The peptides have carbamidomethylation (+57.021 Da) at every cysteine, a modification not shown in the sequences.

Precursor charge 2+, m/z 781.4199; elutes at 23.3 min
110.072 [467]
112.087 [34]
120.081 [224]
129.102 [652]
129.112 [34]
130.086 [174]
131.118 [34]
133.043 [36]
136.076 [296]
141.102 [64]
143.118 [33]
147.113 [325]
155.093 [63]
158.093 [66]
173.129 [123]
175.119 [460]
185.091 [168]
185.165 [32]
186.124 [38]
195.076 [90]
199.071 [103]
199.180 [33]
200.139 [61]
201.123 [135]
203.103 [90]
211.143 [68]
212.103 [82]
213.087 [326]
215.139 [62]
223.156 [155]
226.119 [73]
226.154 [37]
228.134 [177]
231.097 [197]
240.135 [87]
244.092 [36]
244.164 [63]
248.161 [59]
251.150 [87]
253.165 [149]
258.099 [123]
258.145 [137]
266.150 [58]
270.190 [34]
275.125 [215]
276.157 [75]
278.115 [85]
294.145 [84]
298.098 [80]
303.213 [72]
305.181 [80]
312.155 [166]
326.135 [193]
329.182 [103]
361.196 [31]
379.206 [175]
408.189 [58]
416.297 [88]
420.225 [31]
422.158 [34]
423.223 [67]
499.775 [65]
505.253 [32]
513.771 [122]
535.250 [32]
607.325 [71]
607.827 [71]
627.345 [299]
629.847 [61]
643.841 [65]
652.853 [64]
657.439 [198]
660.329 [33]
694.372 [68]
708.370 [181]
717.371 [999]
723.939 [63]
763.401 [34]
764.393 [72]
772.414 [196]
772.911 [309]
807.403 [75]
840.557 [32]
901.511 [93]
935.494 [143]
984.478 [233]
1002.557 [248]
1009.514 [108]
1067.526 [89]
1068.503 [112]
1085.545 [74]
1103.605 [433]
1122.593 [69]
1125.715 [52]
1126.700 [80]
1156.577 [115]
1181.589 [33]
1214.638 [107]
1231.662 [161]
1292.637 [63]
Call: LRELDRNELFEK (prob. 99%)
Modified residues: none
Elemental formula: C68H112N20O22
Precursor error: -0.5 ppm
Intensity explained: 27%
Bonds covered: 6 of 11
Protein: Dynamin-like GTPase OPA1, mitochondrial (OPA1, O60313)
Position in protein: 585-596
Taxon: Homo sapiens
Stretches of unproven order: L1-R2, E3-D5, R6-E8
Assignments:
112.087: imm R-17
120.081: imm F
129.102: y1-18
129.112: imm R
130.086: y1-17
147.113: y1
253.165: b2-17
258.145: y2-18
270.190: b2
276.157: y2
423.223: y3
505.253: b8-17(2+)
513.771: b8(2+)
627.345: b5
643.841: b10(2+)
708.370: b11(2+)
772.414: parent-18(2+)
772.911: parent-17(2+)
935.494: y7
1009.514: b8-17
1122.593: b9-17
1292.637: y10

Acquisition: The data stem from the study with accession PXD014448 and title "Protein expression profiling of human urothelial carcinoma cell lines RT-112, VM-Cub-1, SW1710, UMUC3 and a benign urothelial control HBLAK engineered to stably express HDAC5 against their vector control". Source species: Homo sapiens. Conditions of this sample: strain: VM-CUB-1; material: cultured cells; genotype: empty vector control; health: urothelial carcinoma; medium: DMEM GlutaMAX with 10% fetal calf serum. Protease: trypsin. The peptide ions were fragmented by HCD; the mass spectrometer was Q Exactive.